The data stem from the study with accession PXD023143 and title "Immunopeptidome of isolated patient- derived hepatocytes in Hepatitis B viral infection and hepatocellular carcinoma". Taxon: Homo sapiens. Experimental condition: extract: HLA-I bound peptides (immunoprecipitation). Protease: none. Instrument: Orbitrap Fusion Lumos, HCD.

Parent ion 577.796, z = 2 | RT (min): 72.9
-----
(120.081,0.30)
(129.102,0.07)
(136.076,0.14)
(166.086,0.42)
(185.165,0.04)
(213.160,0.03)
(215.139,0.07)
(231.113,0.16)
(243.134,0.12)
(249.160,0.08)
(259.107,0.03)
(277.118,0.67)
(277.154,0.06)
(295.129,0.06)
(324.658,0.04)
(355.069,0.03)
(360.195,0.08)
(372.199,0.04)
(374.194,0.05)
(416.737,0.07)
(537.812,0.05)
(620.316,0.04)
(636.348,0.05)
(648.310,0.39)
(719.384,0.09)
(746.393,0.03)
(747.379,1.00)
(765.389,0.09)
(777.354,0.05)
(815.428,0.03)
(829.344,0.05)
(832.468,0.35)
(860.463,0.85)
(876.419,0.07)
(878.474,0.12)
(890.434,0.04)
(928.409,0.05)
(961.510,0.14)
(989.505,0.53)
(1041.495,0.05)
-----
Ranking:
* SQRFEVIEF, 99%
PTMs: none
Formula: C53H79N13O16
Cleavages seen: 5 of 8
Taxon: Homo sapiens
Measured neutral mass: 1153.577 Da
Residues whose order the peaks leave open: S1-R3, F4-E5
Annotation:
166.086  y1
295.129  y2
372.199  b3
648.310  b5
324.658  b5++
747.379  b6
374.194  b6++
860.463  b7
989.505  b8
277.118  y2-H2O
765.389  y6-H2O
620.316  a5
719.384  a6
832.468  a7
961.510  a8
185.165  int. VI-CO
213.160  int. VI
215.139  int. IE-CO
243.134  int. IE
120.081  imm F